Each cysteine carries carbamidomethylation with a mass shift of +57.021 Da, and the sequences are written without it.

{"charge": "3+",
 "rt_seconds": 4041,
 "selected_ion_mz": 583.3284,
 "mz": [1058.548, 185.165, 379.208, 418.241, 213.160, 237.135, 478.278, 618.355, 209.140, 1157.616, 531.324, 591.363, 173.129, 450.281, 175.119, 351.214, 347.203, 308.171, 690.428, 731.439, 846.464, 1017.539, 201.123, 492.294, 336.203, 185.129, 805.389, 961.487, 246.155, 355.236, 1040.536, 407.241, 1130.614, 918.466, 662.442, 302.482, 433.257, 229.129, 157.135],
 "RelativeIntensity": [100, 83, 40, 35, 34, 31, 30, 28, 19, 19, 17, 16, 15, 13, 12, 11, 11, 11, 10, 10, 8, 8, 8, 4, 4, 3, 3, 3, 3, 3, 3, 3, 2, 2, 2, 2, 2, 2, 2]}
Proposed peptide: VLAAVHVPDDLSLATAR
Confidence in the match: 98%
Modifications: none
Bond coverage: 13 of 16
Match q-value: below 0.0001
Observed mass: 1746.963 Da
Residues the ladder does not order: V1-L2, V5-H6
Ions assigned: 175.12 (y1) | 246.16 (y2) | 347.20 (y3) | 418.24 (y4) | 531.32 (y5) | 618.36 (y6) | 731.44 (y7) | 846.46 (y8) | 961.49 (y9) | 1058.55 (y10) | 1157.62 (y11) | 213.16 (b2) | 355.24 (b4) | 591.36 (b6) | 690.43 (b7) | 1017.54 (b10) | 1130.61 (b11) | 229.13 (y2-NH3) | 1040.54 (y10-H2O) | 185.17 (a2) | 157.14 (int LA-CO) | 173.13 (int LS-CO) | 185.13 (int LA) | 201.12 (int LS) | 209.14 (int VH-CO) | 237.14 (int VH) | 308.17 (int AVH) | 336.20 (int VHV) | 379.21 (int AAVH) | 407.24 (int AVHV) | 433.26 (int VHVP)

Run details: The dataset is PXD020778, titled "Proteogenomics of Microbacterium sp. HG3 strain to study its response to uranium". This sample is of Microbacterium sp. origin. The sample: strain: HG3. The sample was digested using trypsin. Analysis was carried out on Q Exactive HF.